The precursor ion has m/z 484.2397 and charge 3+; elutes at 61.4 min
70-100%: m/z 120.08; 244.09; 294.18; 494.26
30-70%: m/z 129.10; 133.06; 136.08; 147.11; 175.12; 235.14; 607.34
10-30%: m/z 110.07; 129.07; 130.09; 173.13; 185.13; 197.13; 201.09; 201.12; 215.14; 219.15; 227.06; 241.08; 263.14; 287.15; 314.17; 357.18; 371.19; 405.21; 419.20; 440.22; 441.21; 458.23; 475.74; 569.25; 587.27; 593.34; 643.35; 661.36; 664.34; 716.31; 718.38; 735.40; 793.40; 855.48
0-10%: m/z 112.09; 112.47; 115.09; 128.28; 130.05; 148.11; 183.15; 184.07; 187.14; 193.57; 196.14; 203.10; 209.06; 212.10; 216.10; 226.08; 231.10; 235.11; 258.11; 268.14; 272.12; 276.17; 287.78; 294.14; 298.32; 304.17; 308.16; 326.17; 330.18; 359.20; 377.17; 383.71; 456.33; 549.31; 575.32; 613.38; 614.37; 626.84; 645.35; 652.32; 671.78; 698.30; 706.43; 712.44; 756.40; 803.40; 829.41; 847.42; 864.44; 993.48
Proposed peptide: DQLTEEQIAEFK
Confidence in the match: very high, 99%
Modifications: none; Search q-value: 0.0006; Measured neutral mass: 1449.697 Da; Specificity: one end was not made by the enzyme
Fragment matches: b2 244.09, y4 494.26, immonium F 120.08, y2 294.18, y5 607.34, y1 147.11, y1-H2O 129.10, b3 357.18, y6-NH3 718.38, y3-H2O 405.21, b5-H2O 569.25, b4 458.23, internal LT-H2O 197.13, internal IAE 314.17, internal IA 185.13, b6 716.31, internal AE 201.09, b2-NH3 227.06, b5 587.27, b4-H2O 440.22, internal LT 215.14, y1-NH3 130.09, internal EQI 371.19, y6 735.40, internal TE-CO 203.10, internal LT-CO 187.14, internal EQ 258.11, b2-H2O 226.08, internal TE 231.10, y8 993.48, y5++ 304.17, b6-H2O 698.30, y6-H2O++ 359.20, y7 864.44, y7-NH3 847.42, a2 216.10

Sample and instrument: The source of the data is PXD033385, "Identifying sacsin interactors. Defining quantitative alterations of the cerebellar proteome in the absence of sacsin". Species listed for the study: Homo sapiens and Mus musculus. Recorded for this sample: strain: C57BL/6; material: cerebellum; genotype: wild type; extract: whole tissue lysate (8 M urea); method: Orbitrap Exploris 480. Protein cleavage by trypsin. MS2 fragmentation method: HCD.